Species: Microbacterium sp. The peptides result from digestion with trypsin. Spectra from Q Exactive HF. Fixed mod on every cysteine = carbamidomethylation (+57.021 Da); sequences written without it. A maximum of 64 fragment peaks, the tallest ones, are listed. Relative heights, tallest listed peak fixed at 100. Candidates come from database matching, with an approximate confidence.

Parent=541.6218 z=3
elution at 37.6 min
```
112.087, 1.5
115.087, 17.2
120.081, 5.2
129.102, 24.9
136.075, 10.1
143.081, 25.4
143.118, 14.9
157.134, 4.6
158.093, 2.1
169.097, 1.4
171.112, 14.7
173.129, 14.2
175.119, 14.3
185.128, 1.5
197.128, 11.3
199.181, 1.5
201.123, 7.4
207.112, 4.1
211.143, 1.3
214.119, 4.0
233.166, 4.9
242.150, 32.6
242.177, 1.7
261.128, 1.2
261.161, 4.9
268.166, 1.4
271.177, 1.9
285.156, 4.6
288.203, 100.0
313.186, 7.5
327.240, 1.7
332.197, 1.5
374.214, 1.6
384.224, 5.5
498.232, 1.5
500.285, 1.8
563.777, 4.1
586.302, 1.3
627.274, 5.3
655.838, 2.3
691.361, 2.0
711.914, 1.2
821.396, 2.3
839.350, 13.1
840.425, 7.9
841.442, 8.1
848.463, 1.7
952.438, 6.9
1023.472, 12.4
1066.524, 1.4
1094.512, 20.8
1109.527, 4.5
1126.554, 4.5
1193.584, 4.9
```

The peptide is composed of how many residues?
It contains 15 residues.

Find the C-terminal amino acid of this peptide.
Arginine (R)

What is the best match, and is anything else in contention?
AAVAAIPDEERPDLR
How sure: firm

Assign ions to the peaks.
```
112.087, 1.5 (immonium R-NH3)
115.087, 17.2 (a2)
120.081, 5.2 (?)
129.102, 24.9 (?)
136.075, 10.1 (?)
143.081, 25.4 (b2)
143.118, 14.9 (internal AV-CO)
157.134, 4.6 (internal AI-CO)
158.093, 2.1 (y1-NH3)
169.097, 1.4 (?)
171.112, 14.7 (internal AV)
173.129, 14.2 (?)
175.119, 14.3 (y1)
185.128, 1.5 (internal AI)
197.128, 11.3 (?)
199.181, 1.5 (?)
201.123, 7.4 (?)
207.112, 4.1 (?)
211.143, 1.3 (internal IP)
214.119, 4.0 (?)
233.166, 4.9 (?)
242.150, 32.6 (b3)
242.177, 1.7 (?)
261.128, 1.2 (?)
261.161, 4.9 (?)
268.166, 1.4 (?)
271.177, 1.9 (y2-NH3)
285.156, 4.6 (?)
288.203, 100.0 (y2)
313.186, 7.5 (b4)
327.240, 1.7 (?)
332.197, 1.5 (?)
374.214, 1.6 (?)
384.224, 5.5 (b5)
498.232, 1.5 (internal ERPD)
500.285, 1.8 (y4)
563.777, 4.1 (y9²⁺)
586.302, 1.3 (?)
627.274, 5.3 (internal PDEER)
655.838, 2.3 (y11²⁺)
691.361, 2.0 (y12²⁺)
711.914, 1.2 (?)
821.396, 2.3 (?)
839.350, 13.1 (?)
840.425, 7.9 (?)
841.442, 8.1 (?)
848.463, 1.7 (?)
952.438, 6.9 (?)
1023.472, 12.4 (?)
1066.524, 1.4 (?)
1094.512, 20.8 (?)
1109.527, 4.5 (y9-NH3)
1126.554, 4.5 (y9)
1193.584, 4.9 (?)
```

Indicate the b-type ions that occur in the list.
b2, b3, b4 and b5.

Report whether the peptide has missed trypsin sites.
Zero.